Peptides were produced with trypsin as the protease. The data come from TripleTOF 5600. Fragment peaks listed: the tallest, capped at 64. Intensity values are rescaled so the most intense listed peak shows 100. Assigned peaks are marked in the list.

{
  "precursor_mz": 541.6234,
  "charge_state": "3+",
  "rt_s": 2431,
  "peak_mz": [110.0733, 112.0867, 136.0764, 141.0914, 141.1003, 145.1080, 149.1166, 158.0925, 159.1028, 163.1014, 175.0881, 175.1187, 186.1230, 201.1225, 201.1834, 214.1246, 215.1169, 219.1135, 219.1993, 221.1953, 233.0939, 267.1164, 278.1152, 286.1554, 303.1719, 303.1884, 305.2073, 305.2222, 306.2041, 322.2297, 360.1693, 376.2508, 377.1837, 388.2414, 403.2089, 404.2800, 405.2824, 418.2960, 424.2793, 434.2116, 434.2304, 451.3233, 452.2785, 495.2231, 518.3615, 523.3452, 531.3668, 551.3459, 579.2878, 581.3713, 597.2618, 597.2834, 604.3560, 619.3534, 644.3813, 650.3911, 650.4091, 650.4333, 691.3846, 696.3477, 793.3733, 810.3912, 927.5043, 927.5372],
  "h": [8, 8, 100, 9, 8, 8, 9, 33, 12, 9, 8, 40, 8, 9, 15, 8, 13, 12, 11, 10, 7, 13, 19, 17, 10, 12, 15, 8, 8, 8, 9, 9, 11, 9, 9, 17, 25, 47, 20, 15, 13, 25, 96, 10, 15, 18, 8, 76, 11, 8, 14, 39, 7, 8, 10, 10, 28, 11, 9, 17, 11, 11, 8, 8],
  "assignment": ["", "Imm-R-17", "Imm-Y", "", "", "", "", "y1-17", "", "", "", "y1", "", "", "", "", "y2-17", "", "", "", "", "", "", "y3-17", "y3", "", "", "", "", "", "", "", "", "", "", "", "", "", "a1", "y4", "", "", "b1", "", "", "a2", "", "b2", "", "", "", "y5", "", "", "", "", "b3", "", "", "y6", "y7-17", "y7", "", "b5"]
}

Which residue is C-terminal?
Arginine [R].

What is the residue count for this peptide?
It contains 11 residues.

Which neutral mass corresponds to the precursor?
(m/z − 1.00728) × 3 = 1621.848 Da.

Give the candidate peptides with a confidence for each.
[iTRAQ8plex]-FVVYNVYMAGR (high, 99%)

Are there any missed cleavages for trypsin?
Missed sites: 0.